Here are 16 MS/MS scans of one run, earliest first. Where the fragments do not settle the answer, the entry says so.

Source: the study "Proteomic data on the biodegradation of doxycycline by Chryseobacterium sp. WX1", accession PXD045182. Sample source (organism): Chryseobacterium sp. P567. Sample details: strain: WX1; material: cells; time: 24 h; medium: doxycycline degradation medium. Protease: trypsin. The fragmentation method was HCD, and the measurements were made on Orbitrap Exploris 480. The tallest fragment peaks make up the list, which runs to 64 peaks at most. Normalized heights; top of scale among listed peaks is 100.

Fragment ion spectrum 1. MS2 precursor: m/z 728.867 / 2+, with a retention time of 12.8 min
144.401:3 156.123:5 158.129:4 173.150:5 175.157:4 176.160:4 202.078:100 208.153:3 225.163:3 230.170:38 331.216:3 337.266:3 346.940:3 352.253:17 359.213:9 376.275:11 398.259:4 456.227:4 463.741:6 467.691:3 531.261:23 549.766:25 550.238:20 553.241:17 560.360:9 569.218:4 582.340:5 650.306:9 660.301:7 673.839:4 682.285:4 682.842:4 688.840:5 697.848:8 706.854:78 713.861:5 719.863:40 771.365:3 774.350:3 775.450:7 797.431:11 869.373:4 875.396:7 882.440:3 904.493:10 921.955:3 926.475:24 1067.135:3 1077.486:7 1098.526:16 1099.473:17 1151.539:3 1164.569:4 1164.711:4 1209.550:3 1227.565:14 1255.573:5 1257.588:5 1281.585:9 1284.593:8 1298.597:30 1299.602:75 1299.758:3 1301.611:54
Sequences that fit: unidentified

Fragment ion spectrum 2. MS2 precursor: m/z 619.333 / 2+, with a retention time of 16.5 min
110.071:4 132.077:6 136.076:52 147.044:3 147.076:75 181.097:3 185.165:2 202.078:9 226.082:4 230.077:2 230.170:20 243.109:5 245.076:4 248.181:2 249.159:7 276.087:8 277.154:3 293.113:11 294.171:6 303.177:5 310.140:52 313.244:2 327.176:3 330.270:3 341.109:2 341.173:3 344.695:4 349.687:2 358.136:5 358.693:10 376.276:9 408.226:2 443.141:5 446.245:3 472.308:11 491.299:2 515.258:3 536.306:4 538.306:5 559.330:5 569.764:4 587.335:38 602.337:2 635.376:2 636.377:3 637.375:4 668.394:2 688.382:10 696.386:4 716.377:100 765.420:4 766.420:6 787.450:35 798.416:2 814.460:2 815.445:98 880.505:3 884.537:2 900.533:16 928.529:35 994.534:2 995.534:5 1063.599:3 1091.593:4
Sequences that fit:
1) K[TMT6plex]NDEVIYQ (confidence 70%)
Marked peaks:
136.076: Imm-Y
147.076: y1
230.077: int. ND
230.170: cleaved tag
245.076: int. DE
249.159: int. IY-CO
277.154: int. IY
293.113: y2-NH3
310.140: y2
330.270: a1
349.687: b4-H2O 2+
358.693: b4 2+
408.226: b5 2+
472.308: b2
587.335: b3
688.382: a4
716.377: b4
787.450: a5
798.416: b5-NH3
815.445: b5
900.533: a6
928.529: b6
1063.599: a7
1091.593: b7

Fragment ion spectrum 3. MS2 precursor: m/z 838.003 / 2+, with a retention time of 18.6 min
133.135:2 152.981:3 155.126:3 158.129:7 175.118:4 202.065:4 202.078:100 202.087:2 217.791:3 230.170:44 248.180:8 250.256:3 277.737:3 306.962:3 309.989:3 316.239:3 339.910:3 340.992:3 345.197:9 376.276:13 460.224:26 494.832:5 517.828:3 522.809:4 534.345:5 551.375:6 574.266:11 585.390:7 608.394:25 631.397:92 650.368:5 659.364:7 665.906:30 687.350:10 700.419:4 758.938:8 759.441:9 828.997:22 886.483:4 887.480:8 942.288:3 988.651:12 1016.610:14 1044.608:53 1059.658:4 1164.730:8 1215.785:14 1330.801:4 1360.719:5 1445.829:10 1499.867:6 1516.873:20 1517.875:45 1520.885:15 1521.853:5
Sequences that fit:
1) [TMT6plex]-DN[Deamidated]NLK[TMT6plex]PGTK[TMT6plex] (confidence 99%)
Modified residues: a TMT 6/10/11-plex tag on the N-terminus, deamidation on N2, a TMT 6/10/11-plex tag on K5 and a TMT 6/10/11-plex tag on K9
Formula: C65[13C]12H130N15[15N]3O22
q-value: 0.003
Marked peaks:
230.170: cleaved tag
345.197: b1
376.276: y1
460.224: b2
494.832: y5 2+
522.809: b5 2+
534.345: y3
551.375: y6 2+
574.266: b3
585.390: int. NLK[TMT6plex]
608.394: y7 2+
631.397: y4
650.368: b8 2+
665.906: y8 2+
687.350: b4
700.419: int. N[Deamidated]NLK[TMT6plex]
828.997: prec-H2O 2+
988.651: y5
1016.610: a5
1044.608: b5
1215.785: y7
1330.801: y8

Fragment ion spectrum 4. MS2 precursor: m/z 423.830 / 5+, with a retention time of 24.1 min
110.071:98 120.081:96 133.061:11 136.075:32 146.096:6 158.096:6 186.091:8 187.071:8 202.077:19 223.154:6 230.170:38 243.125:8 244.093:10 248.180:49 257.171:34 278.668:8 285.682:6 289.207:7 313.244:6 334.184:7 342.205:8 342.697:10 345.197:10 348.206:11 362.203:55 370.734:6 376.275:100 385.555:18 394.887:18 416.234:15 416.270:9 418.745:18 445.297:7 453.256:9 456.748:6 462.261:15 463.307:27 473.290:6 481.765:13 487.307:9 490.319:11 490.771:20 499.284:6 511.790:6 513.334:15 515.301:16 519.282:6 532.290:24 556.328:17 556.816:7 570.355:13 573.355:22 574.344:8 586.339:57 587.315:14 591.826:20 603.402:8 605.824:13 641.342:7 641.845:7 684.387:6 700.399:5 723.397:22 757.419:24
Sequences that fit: no peptide assigned

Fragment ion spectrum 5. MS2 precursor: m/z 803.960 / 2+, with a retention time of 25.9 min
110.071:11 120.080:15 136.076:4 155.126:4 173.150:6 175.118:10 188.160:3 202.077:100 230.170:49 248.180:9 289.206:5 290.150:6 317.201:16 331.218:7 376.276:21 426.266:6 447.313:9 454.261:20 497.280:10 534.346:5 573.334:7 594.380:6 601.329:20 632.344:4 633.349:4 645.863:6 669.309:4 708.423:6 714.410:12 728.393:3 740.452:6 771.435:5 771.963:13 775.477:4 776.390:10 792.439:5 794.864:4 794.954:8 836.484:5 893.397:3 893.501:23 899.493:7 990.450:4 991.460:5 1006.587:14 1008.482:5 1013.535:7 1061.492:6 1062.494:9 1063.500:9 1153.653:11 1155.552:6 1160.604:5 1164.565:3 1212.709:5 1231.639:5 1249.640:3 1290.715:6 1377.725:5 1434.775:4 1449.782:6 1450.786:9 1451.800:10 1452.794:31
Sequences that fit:
1) [TMT6plex]-SHFLGQNFAK[TMT6plex] (confidence 99%)
Modified residues: a TMT 6/10/11-plex tag on the N-terminus and a TMT 6/10/11-plex tag on K10
Formula: C69[13C]8H117N17[15N]2O18
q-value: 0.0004
Marked peaks:
110.071: Imm-H
120.080: Imm-F
230.170: cleaved tag
289.206: a1
317.201: b1
376.276: y1
426.266: a2
447.313: y2
454.261: b2
573.334: a3
594.380: y3
601.329: b3
645.863: y9 2+
708.423: y4
714.410: b4
771.435: b5
794.954: prec-H2O 2+
836.484: y5
893.501: y6
899.493: b6
1006.587: y7
1013.535: b7
1153.653: y8
1160.604: b8
1231.639: b9
1290.715: y9

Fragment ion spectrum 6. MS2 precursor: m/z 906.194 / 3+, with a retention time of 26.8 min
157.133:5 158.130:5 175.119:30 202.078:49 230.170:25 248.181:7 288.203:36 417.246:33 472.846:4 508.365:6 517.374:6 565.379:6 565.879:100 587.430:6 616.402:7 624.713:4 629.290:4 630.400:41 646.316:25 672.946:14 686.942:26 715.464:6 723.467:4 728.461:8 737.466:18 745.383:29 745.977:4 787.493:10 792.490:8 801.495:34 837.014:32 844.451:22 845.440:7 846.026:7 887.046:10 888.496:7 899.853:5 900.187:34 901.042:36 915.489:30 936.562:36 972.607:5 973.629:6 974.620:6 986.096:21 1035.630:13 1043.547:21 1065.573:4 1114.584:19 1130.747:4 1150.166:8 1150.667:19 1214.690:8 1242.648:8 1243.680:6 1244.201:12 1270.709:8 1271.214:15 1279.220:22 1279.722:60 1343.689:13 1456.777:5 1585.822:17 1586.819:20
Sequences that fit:
1) [TMT6plex]-K[TMT6plex]K[TMT6plex]ADEITQAQAVVGGDEIR with an M+1 precursor (confidence 99%)
Modified residues: a TMT 6/10/11-plex tag on the N-terminus, a TMT 6/10/11-plex tag on K1 and a TMT 6/10/11-plex tag on K2
Formula: C109[13C]12H206N29[15N]3O37
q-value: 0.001
Marked peaks:
175.119: y1
230.170: cleaved tag
288.203: y2
417.246: y3
472.846: b2 2+
508.365: b3 2+
565.879: b4 2+
587.430: b1
629.290: y6-NH3
630.400: b5 2+
646.316: y6
686.942: b6 2+
728.461: b7-H2O 2+
737.466: b7 2+
745.383: y7
792.490: b8-H2O 2+
801.495: b8 2+
837.014: b9 2+
844.451: y8
899.853: prec-H2O 3+
900.187: prec-NH3 3+
901.042: b10 2+
915.489: y9
936.562: b11 2+
986.096: b12 2+
1035.630: b13 2+
1043.547: y10
1114.584: y11
1130.747: b4
1150.166: b16 2+
1150.667: b16 2+ iso1
1214.690: b17 2+
1242.648: y12
1343.689: y13
1456.777: y14
1585.822: y15
1586.819: y15 iso1

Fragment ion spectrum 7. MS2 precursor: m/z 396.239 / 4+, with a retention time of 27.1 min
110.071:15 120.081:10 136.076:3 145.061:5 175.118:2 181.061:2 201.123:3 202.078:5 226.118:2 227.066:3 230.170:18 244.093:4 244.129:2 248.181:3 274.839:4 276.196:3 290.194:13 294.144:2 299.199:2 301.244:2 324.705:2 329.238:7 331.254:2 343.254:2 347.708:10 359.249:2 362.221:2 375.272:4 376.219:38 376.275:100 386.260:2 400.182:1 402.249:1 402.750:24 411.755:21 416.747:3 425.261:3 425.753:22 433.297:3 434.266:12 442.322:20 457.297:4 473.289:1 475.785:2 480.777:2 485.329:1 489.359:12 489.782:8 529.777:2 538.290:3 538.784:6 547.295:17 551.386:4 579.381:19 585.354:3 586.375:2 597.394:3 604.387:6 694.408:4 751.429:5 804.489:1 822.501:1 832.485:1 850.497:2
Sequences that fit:
1) [TMT6plex]-VLHN[Deamidated]GVQDLK[TMT6plex] (confidence 99%)
Modified residues: a TMT 6/10/11-plex tag on the N-terminus, deamidation on N4 and a TMT 6/10/11-plex tag on K10
Formula: C65[13C]8H122N16[15N]2O20
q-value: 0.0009
Marked peaks:
110.071: Imm-H
230.170: cleaved tag
244.093: int. QD
290.194: b3 2+
301.244: a1
329.238: b1
347.708: b4 2+
359.249: y1-NH3
376.219: b5 2+
376.275: y1
400.182: int. N[Deamidated]GVQ
416.747: b6-H2O 2+
425.753: b6 2+
442.322: b2
480.777: b7-H2O 2+
489.359: y2
489.782: b7 2+
538.290: b8-H2O 2+
538.784: b8-NH3 2+
547.295: b8 2+
551.386: a3
579.381: b3
586.375: y3-H2O
604.387: y3
694.408: b4
751.429: b5
822.501: a6
832.485: b6-H2O
850.497: b6

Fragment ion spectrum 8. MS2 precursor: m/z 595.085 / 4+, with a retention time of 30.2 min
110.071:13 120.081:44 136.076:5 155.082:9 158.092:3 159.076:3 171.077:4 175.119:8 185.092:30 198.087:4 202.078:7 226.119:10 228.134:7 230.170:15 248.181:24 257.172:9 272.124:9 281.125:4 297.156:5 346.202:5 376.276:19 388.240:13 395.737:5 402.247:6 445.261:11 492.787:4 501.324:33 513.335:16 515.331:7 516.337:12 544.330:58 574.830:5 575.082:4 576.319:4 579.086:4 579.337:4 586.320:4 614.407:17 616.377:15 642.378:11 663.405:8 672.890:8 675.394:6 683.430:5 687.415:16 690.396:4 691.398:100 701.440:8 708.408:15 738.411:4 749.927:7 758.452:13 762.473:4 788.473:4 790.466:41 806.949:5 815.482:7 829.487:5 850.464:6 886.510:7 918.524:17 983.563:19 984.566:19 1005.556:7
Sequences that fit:
1) [TMT6plex]-ASGVFVQSTTGQPGAAATIQVR with an M+2 precursor (confidence 90%)
Modified residues: a TMT 6/10/11-plex tag on the N-terminus
Formula: C100[13C]4H172N29[15N]O33
Marked peaks:
120.081: Imm-F
155.082: int. PG
158.092: y1-NH3
159.076: int. TG
175.119: y1
226.119: int. QP
228.134: int. VQ
230.170: cleaved tag
297.156: int. PGAA
388.240: b2
402.247: y3
445.261: b3
515.331: y4
516.337: a4
544.330: b4
616.377: y5
663.405: a5
687.415: y6
691.398: b5
758.452: y7
762.473: a6
790.466: b6
829.487: y8
886.510: y9
918.524: b7
983.563: y10
984.566: y10 iso1
1005.556: b8

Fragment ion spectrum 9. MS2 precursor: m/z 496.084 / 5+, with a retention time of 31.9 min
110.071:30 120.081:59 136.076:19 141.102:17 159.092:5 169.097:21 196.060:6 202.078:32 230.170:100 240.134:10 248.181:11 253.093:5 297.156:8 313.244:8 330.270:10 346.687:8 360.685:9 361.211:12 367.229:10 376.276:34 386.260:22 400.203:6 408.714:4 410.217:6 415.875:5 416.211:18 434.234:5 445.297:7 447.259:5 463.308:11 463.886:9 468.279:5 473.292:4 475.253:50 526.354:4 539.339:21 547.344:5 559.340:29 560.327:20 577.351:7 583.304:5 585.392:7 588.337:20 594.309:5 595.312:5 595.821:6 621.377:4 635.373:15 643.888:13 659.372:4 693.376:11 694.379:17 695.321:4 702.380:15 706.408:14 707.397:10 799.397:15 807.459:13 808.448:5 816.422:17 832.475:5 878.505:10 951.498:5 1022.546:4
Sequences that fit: none found

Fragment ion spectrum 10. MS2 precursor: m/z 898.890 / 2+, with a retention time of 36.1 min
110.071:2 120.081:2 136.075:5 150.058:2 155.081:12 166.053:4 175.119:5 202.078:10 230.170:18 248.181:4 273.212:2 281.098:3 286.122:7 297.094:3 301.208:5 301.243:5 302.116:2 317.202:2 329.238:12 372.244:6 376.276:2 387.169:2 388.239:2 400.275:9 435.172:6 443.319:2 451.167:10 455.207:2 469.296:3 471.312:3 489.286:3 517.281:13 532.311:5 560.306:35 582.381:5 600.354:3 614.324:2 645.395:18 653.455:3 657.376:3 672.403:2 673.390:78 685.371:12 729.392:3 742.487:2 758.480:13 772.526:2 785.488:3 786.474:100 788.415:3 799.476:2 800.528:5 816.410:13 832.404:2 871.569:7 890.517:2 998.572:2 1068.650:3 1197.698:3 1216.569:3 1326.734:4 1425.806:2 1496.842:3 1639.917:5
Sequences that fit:
1) [TMT6plex]-SAEPAMPMGGGM[Oxidation]PGMM (confidence 30%)
2) [TMT6plex]-SAEPAMPM[Oxidation]GGGMPGMM (confidence 25%)
3) [TMT6plex]-SAEPAMPMGGGMPGM[Oxidation]M (confidence 20%)
Marked peaks (top candidate):
150.058: y1
230.170: cleaved tag
281.098: y2
317.202: b1
388.239: b2
435.172: y4
489.286: a3
517.281: b3
657.376: a5
685.371: b5
788.415: a6
816.410: b6

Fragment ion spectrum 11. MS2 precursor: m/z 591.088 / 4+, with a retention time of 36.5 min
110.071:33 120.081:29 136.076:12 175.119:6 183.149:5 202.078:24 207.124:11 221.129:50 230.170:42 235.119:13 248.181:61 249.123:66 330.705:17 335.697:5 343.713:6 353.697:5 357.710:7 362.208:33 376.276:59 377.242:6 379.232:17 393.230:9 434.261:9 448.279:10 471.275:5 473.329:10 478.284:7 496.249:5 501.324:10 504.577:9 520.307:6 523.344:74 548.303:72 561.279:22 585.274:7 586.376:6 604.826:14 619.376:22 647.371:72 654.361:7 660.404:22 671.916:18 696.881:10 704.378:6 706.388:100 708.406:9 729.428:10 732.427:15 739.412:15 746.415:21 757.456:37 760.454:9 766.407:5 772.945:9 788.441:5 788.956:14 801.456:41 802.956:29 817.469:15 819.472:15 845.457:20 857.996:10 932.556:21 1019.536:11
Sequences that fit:
1) [TMT6plex]-LHSFAVGLVGSPDLAAAQK[TMT6plex] with a sodium ion in place of a proton (+21.982 Da); the site is not settled (confidence 40%)
Marked peaks:
110.071: Imm-H
120.081: Imm-F
230.170: cleaved tag
357.710: b4 2+
376.276: y1
393.230: b5 2+
471.275: b7 2+
604.826: y10 2+
654.361: y11 2+
739.412: y13 2+
766.407: b13 2+

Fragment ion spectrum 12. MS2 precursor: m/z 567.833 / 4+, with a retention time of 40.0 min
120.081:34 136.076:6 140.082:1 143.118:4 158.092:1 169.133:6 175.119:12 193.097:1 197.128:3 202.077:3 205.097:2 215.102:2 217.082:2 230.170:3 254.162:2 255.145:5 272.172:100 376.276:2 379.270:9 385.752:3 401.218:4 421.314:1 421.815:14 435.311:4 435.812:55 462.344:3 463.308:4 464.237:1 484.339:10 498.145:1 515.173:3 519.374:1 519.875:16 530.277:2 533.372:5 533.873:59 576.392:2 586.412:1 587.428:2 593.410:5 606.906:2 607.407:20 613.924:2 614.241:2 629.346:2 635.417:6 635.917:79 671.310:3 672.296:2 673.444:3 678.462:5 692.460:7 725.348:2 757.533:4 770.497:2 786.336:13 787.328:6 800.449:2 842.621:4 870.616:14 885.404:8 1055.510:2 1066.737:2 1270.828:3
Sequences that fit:
1) [TMT6plex]-K[TMT6plex]LGIPVFGIVD[Dehydrated]TNSDPR (confidence 30%)
2) [TMT6plex]-K[TMT6plex]LGIPVFGIVDT[Dehydrated]NSDPR (confidence 25%)
3) [TMT6plex]-K[TMT6plex]LGIPVFGIVDTNS[Dehydrated]DPR (confidence 20%)
4) [TMT6plex]-K[TMT6plex]LGIPVFGIVDTNSD[Dehydrated]PR (confidence 10%)
Marked peaks (top candidate):
120.081: Imm-F
158.092: y1-NH3
169.133: int. PV-CO
175.119: y1
197.128: int. PV
205.097: int. FG
230.170: cleaved tag
254.162: y2-H2O
255.145: y2-NH3
272.172: y2
379.270: b3 2+
401.218: int. PVFG
435.812: b4 2+
484.339: b5 2+
533.873: b6 2+
587.428: b1
607.407: b7 2+
635.917: b8 2+
671.310: y6-H2O
672.296: y6-NH3
692.460: b9 2+
757.533: b3
786.336: y7
842.621: a4
870.616: b4
885.404: y8
1055.510: y10
1066.737: b6
1270.828: b8

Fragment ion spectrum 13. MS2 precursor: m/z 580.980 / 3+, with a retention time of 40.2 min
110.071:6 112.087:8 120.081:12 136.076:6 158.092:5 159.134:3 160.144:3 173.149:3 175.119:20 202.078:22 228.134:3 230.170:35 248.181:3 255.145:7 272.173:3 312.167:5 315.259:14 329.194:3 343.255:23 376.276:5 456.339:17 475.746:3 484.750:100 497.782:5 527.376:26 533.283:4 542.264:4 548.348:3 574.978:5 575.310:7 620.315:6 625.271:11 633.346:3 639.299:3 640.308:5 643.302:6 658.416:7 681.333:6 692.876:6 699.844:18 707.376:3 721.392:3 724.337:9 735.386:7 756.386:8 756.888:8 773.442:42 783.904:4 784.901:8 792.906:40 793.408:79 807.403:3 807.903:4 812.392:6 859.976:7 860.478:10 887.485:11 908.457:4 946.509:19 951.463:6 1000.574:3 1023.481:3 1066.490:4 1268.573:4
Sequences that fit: none found

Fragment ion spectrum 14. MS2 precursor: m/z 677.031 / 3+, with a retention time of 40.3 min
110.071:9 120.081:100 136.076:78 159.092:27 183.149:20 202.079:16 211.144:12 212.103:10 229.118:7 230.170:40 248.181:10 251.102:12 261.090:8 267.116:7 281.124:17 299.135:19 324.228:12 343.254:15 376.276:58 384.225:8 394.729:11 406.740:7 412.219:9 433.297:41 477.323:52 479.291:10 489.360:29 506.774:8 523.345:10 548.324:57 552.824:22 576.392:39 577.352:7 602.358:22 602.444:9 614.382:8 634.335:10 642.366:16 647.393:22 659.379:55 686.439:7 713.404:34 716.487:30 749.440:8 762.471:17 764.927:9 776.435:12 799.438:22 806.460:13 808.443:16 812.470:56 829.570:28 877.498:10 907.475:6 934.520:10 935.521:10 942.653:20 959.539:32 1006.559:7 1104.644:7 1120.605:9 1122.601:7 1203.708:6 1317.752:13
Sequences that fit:
1) [TMT6plex]-IPSDAVFYMEVN[Deamidated]GK[TMT6plex] (confidence 99%)
Modified residues: a TMT 6/10/11-plex tag on the N-terminus, deamidation on N12 and a TMT 6/10/11-plex tag on K14
Formula: C87[13C]8H147N17[15N]2O27S
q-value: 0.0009
Marked peaks:
120.081: Imm-F
136.076: Imm-Y
229.118: int. EV
230.170: cleaved tag
261.090: int. ME
343.254: b1
376.276: y1
433.297: y2
548.324: y3
642.366: b4
647.393: y4
713.404: b5
776.435: y5
812.470: b6
907.475: y6
959.539: b7
1122.601: b8

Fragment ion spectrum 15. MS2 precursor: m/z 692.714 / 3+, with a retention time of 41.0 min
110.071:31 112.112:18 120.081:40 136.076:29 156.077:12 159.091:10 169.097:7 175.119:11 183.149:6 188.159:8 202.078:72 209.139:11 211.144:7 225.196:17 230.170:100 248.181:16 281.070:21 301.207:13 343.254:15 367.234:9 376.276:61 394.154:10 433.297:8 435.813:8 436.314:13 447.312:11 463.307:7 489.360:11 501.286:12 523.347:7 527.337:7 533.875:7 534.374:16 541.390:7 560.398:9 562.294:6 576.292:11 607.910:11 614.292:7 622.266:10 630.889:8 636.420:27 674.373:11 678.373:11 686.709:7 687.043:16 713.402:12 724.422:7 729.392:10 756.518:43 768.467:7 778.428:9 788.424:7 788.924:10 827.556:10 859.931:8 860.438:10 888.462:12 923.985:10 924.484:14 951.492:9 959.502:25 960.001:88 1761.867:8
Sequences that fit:
1) [TMT6plex]-AAEVETLGELVSYSK[TMT6plex], carrying a sodium ion in place of a proton (+21.982 Da) at an undetermined site (confidence 40%)
Marked peaks:
136.076: Imm-Y
230.170: cleaved tag
301.207: b1
376.276: y1
463.307: y2
501.286: b3
674.373: y10 2+
686.709: prec-H2O 3+
687.043: prec-H2O 3+ iso1
713.402: y4
729.392: b5
788.424: y12 2+
788.924: y12 2+ iso1
888.462: y14 2+

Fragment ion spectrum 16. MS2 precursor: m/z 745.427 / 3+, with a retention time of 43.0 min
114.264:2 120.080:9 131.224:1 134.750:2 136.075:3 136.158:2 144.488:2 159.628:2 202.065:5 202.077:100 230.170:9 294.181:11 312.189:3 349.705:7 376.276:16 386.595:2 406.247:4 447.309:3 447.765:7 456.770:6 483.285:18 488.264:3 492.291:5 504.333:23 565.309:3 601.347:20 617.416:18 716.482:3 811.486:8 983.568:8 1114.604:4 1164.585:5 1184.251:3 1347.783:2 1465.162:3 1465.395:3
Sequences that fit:
1) [TMT6plex]-GGGSIPITAMFEQVLGAK[TMT6plex] (confidence 99%)
Modified residues: a TMT 6/10/11-plex tag on the N-terminus and a TMT 6/10/11-plex tag on K18
Formula: C95[13C]8H170N22[15N]2O28S
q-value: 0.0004
Marked peaks:
120.080: Imm-F
230.170: cleaved tag
294.181: int. PIT-H2O
312.189: int. PIT
376.276: y1
447.309: y2
488.264: b4
504.333: y3
601.347: b5
617.416: y4
716.482: y5
811.486: b7
983.568: b9
1114.604: b10